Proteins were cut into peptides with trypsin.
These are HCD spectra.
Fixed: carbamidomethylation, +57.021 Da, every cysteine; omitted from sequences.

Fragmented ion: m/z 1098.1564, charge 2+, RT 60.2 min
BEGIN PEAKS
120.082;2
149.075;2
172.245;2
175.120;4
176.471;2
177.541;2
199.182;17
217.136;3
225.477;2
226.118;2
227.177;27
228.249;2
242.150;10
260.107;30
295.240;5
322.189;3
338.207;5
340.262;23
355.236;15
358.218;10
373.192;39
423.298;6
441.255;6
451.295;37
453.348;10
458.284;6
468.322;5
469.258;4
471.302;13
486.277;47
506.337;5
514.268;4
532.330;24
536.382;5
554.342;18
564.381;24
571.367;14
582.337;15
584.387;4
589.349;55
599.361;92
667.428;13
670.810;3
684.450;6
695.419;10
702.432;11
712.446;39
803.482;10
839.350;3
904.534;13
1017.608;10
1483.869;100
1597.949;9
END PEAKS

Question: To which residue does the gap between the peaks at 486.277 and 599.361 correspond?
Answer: The gap equals 113.084 and corresponds to leucine or isoleucine (L/I), which has a residue mass of 113.084.

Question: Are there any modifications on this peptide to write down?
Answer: No, none.

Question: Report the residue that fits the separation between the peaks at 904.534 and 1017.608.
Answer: Gap: 113.074 | Match: leucine or isoleucine (L/I) | Residue mass: 113.084

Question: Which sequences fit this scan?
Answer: LIMQLIPQQLLTTLGPLFR
Estimated probability: 99%
Close rivals: none

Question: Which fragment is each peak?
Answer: immonium F 120.082; y1 175.120; a2 199.182; int. PQ 226.118; b2 227.177; int. QL 242.150; int. MQ 260.107; y2 322.189; int. QLI 355.236; b3 358.218; int. IMQ 373.192; a4 458.284; b4 486.277; y4 532.330; a5 571.367; b5-NH3 582.337; y5 589.349; b5 599.361; a6 684.450; b6-NH3 695.419; y6 702.432; b6 712.446; y7 803.482; y8 904.534; y9 1017.608; y13 1483.869

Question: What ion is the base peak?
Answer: The peak at m/z 1483.869 is the ion y13, which here means the last 13 residues (PQQLLTTLGPLFR), charge 1+.